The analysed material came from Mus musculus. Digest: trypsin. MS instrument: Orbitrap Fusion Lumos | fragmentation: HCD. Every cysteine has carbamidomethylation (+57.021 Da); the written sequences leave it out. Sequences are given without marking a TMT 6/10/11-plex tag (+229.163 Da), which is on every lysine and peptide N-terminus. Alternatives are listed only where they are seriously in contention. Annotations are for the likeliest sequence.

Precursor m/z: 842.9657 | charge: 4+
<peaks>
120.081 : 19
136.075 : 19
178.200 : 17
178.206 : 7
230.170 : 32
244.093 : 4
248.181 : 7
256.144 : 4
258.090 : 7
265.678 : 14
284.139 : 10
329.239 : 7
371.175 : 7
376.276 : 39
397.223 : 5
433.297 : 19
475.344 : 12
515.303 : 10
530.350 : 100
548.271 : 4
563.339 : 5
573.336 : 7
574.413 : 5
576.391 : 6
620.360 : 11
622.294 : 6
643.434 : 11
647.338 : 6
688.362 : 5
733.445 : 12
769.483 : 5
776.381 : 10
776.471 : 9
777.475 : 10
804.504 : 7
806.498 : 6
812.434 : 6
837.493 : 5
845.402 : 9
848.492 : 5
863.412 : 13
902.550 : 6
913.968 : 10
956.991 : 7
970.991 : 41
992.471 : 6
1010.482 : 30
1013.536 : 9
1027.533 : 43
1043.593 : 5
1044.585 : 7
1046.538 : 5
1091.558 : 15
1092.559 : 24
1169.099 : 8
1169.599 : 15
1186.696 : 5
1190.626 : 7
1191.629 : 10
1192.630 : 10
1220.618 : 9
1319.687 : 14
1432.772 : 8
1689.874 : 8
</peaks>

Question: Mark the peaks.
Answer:
  376.276 y_1 +K
  433.297 y_2 +G
  530.350 y_3 +P
  265.678 y_3^2
  643.434 y_4 +L
  806.498 y_5 +Y
  548.271 b_3 +GCT
  647.338 b_4 +V
  776.381 b_5 +E
  863.412 b_6 +S
  1010.482 b_7 +F
  1220.618 b_9 +PL
  1319.687 b_10 +V
  1432.772 b_11 +I
  1689.874 b_14 +AGE
  913.968 b_15^2 +H
  970.991 b_16^2 +N
  1027.533 b_17^2 +I
  1169.099 b_19^2 +PW
  902.550 y_6-17
  845.402 b_6-18
  992.471 b_7-18
  1192.630 a_9
  256.144 internal PW-28
  284.139 internal PW
  397.223 internal IPW
  120.081 imm F
  136.075 imm Y
  230.170 intact tag
  1169.599 b_19^2+i

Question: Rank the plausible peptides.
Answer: GCTVESFPLVIAGEHNIPWLLYLPGK
P(correct): 99%

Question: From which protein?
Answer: Gamma-glutamylaminecyclotransferase (Ggact, Q923B0), residues 34 to 59.

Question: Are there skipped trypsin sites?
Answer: It has none.

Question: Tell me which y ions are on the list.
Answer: y1, y2, y3, y4 and y5.

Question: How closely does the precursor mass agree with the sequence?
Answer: We calculate m/z 842.9675, so the error is -2.1 ppm.